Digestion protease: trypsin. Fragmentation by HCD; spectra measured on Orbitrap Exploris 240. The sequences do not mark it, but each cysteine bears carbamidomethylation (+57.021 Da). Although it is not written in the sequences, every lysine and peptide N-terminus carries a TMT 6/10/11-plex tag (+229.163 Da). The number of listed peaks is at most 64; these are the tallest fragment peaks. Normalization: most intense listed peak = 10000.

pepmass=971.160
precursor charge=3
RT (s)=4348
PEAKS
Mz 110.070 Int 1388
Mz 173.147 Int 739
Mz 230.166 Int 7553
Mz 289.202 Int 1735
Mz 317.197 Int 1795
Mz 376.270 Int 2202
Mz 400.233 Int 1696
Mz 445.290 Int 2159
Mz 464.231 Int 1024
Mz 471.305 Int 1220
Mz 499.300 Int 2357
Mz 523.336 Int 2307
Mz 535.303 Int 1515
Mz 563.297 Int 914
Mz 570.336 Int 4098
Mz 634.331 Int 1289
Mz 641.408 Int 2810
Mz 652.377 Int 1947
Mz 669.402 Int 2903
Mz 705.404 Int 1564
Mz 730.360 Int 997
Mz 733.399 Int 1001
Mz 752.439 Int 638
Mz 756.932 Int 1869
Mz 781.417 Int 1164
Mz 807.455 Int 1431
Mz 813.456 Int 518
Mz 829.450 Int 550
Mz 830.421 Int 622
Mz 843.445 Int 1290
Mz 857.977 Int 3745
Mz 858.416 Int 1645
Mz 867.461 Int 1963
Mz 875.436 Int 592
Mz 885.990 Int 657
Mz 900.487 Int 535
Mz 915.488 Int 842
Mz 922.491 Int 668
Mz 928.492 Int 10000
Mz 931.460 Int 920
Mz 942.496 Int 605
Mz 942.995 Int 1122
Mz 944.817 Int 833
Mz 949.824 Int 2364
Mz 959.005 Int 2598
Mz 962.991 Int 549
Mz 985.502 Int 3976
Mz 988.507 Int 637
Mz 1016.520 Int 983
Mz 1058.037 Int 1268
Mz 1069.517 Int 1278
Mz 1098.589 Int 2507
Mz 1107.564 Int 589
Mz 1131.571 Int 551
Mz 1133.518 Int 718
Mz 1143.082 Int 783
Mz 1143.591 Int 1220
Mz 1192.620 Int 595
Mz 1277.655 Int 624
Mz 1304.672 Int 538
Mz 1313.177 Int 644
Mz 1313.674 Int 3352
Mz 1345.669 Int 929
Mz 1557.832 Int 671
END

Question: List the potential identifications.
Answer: SM(+15.99)VAVM(+15.99)DSDTTGKLGFEEFK, confident

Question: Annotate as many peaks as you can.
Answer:
230.166  tag ion
570.336  b4-CH4SO
985.502  y6
857.977  y11²⁺
669.402  b5-CH4SO
959.005  y13²⁺
1098.589  y7
949.824  prec-CH4SO³⁺
499.300  b3-CH4SO
523.336  y2
376.270  y1
652.377  y3
756.932  y9²⁺
317.197  b1
289.202  a1
400.233  b2-CH4SO
705.404  a5
535.303  a3
807.455  y10²⁺
634.331  b4
781.417  y4
464.231  b2
733.399  b5
1016.520  y14²⁺
931.460  b7-CH4SO
563.297  b3
915.488  y12²⁺
1133.518  b9-CH4SO

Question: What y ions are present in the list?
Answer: y1, y2, y3, y4, y6, y7, y9, y10, y11, y12, y13 and y14.